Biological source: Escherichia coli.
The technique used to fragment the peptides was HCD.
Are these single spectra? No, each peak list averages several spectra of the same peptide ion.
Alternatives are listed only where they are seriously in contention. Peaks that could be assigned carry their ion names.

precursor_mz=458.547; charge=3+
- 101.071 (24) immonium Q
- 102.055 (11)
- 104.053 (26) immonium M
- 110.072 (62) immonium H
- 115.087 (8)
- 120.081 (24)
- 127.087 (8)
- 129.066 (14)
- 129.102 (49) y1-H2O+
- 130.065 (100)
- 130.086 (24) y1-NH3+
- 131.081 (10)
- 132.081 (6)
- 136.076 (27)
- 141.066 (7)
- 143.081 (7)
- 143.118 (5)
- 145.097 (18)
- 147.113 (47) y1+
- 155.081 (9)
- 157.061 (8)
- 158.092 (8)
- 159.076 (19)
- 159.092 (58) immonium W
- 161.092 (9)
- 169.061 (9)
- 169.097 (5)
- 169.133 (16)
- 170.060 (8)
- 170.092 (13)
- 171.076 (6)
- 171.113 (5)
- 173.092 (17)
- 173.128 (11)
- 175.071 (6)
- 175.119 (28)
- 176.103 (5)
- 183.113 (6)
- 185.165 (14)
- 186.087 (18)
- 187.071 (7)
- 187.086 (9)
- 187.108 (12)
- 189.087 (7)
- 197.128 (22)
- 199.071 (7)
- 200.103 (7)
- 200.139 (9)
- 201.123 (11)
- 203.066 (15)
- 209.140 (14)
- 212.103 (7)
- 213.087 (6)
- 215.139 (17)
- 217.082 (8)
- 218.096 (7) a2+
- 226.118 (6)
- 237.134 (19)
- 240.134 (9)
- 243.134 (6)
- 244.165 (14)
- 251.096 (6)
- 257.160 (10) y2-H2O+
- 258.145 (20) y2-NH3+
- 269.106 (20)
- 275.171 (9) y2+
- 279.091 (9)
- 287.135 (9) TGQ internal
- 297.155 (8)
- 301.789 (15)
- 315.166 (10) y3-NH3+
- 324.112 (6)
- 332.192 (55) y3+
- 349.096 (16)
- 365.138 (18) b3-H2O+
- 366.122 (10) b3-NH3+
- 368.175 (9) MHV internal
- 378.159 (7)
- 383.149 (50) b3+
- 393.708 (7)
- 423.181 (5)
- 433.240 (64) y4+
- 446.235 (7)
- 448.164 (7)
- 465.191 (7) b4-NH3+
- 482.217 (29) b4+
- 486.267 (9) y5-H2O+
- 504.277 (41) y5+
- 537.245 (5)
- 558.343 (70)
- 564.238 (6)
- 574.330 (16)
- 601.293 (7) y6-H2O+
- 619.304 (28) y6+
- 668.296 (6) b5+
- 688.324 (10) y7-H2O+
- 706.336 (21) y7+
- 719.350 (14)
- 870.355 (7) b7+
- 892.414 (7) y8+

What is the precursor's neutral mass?
1372.619 Da, from (m/z − 1.00728) × 3.

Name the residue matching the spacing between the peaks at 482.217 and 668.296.
The interval measures 186.079 and matches tryptophan (W), residue mass 186.079.

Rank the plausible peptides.
NMHVWSDATGQK, secure

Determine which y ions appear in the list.
y1, y2, y3, y4, y5, y6, y7 and y8.

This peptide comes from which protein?
Inner membrane lipoprotein DcrB (dcrB, P0AEE1), residues 71 to 82.